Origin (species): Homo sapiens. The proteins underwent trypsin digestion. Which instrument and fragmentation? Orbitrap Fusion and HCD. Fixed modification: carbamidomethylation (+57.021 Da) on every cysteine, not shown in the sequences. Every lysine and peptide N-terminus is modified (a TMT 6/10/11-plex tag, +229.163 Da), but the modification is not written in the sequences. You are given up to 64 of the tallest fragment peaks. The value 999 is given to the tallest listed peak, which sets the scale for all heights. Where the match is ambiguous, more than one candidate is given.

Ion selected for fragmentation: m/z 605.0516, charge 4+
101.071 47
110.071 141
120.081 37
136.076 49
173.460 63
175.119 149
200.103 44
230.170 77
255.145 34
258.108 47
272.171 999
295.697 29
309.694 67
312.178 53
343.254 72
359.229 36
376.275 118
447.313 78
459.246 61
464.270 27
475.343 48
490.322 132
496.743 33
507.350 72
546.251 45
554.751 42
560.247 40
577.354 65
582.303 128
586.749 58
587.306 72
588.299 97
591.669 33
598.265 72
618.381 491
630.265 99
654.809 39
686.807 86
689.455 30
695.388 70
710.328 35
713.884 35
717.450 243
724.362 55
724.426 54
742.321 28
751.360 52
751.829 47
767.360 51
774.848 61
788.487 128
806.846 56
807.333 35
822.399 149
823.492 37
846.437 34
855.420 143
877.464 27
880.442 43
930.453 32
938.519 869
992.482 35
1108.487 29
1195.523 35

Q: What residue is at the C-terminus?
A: That is arginine (R).

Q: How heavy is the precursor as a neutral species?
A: 2416.177 Da, calculated as (m/z − 1.00728) × 4.

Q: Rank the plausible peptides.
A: IFQVAQELSGEDM[Oxidation]HQFHR [99%]

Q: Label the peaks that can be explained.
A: 175.119 -> y1, 312.178 -> y2, 459.246 -> y3, 587.306 -> y4, 724.362 -> y5, 586.749 -> y9^2+, 630.265 -> y10^2+, 686.807 -> y11^2+, 343.254 -> b1, 490.322 -> b2, 618.381 -> b3, 717.450 -> b4, 788.487 -> b5, 1108.487 -> y9-CH4SO, 554.751 -> y9-CH4SO^2+, 1195.523 -> y10-CH4SO, 598.265 -> y10-CH4SO^2+, 654.809 -> y11-CH4SO^2+, 742.321 -> y12-H2O^2+, 806.846 -> y13-NH3^2+, 689.455 -> a4, 101.071 -> immonium Q, 110.071 -> immonium H, 120.081 -> immonium F, 230.170 -> intact tag

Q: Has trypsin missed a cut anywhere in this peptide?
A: There are none.

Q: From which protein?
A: Translin-associated protein X (TSNAX, Q99598), residues 101 to 118.